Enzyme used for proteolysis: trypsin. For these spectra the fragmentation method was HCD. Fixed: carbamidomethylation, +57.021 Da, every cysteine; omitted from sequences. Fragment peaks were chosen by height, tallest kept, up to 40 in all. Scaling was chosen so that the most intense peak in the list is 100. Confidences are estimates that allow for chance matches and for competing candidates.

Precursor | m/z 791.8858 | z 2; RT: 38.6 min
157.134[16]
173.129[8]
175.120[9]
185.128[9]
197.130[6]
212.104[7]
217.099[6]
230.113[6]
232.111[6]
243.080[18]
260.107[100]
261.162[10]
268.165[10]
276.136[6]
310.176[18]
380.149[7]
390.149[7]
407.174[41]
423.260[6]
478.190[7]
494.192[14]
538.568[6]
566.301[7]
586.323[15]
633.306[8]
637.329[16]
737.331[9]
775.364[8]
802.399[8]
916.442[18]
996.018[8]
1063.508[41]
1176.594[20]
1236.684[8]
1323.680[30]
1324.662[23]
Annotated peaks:
- b2, 260.11
- b3, 407.17
- y8, 1063.51
- y9, 1176.59
- y7, 916.44
- b2-NH3, 243.08
- y2, 310.18
- y4, 586.32
- NTDY internal, 494.19
- FL internal, 261.16
- y6, 802.40
- FNTD internal, 478.19
- b3-NH3, 390.15
- a2, 232.11
- y3, 423.26
- QF internal, 276.14
Peptide matches: {"MQFLFNTDYIYK": 0.99}
Mods: none | Theoretical neutral mass: 1581.7538 Da | Precursor mass error: +2.1 ppm | Backbone bonds with an ion: 8 of 11 | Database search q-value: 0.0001 | Residues the ladder does not order: M1-Q2, T7-D8, Y11-K12